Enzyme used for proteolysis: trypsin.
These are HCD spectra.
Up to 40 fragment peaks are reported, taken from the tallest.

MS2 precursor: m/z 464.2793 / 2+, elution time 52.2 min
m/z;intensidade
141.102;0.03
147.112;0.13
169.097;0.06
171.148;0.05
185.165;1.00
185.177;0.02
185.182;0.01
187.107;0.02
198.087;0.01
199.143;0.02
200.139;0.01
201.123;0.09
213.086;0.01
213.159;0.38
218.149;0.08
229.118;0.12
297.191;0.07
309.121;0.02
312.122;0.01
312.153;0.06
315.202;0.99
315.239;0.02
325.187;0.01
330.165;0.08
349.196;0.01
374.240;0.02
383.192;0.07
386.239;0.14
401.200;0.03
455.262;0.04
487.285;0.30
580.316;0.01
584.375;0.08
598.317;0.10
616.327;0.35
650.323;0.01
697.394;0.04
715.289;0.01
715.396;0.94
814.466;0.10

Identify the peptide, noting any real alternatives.
LVVETAPAK
Chance of being right: 0.99

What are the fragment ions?
141.102 internal AP-CO | 147.112 y1 | 169.097 internal AP | 171.148 internal VV-CO | 185.165 a2 | 199.143 internal VV | 200.139 y2-H2O | 201.123 y2-NH3 | 213.159 b2 | 218.149 y2 | 229.118 internal VE | 297.191 y3-H2O | 312.153 internal VET-H2O | 315.202 y3 | 330.165 internal VET | 349.196 y7-H2O²⁺ | 386.239 y4 | 401.200 internal VETA | 487.285 y5 | 598.317 y6-H2O | 616.327 y6 | 715.396 y7 | 814.466 y8

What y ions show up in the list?
y1, y2, y3, y4, y5, y6, y7 and y8.

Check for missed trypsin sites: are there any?
Count: 0.